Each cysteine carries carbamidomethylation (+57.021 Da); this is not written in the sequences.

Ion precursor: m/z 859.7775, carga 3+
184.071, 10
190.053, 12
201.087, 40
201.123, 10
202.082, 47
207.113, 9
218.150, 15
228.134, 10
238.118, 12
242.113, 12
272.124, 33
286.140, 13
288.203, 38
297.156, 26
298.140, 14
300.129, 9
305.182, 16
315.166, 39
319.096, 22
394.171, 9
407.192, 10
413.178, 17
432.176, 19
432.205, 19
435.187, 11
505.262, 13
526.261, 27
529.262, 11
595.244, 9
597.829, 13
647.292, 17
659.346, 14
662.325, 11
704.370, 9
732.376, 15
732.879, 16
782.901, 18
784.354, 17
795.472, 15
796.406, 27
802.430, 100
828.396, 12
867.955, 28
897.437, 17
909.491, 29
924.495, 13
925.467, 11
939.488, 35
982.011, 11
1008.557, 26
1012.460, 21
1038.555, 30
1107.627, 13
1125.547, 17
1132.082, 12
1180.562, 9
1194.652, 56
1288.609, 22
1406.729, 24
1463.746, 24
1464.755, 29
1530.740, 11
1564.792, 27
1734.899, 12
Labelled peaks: 184.071 (b(2)-H2O); 201.087 (int AE); 201.123 (y(2)-NH3); 202.082 (b(2)); 218.150 (y(2)); 228.134 (int LGG); 272.124 (int DGV); 286.140 (int DLG); 297.156 (b(3)-H2O); 298.140 (b(3)-NH3); 305.182 (y(3)); 315.166 (b(3)); 505.262 (y(5)); 597.829 (y(12)^2); 732.376 (y(15)^2); 732.879 (y(15)^2+i); 782.901 (y(16)^2); 802.430 (y(8)); 867.955 (y(18)^2); 924.495 (y(19)^2); 939.488 (y(9)); 982.011 (y(20)^2); 1038.555 (y(10)); 1132.082 (y(24)^2); 1194.652 (y(12)); 1406.729 (y(14)); 1463.746 (y(15)); 1464.755 (y(15)+i); 1564.792 (y(16)); 1734.899 (y(18))
Interpretation: NSLGGSVDLGLTGPDGVVHPSLAESAK
ID confidence: high, 99%
Competing matches: n/a
Formula: C110H181N31O40; Monoisotopic mass: 2576.3082 Da; Precursor error: +1.0 ppm; Explained intensity: 58%; Bonds covered: 15 of 26; Source protein: Complex I assembly factor ACAD9, mitochondrial (acad9, A0A8C4E509); Location: 489-515; Taxon: Dicentrarchus labrax; Order not shown by the fragments: N1-S2, G4-V7, G10-L11, P14-D15, G16-V17, P20-L22, A23-E24, A26-K27

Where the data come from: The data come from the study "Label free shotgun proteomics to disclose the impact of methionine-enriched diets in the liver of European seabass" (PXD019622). Sample species: Dicentrarchus labrax. Conditions of this sample: material: liver; time: 85 days of feeding. Proteins were subjected to digestion with trypsin. Spectra were acquired on Q Exactive.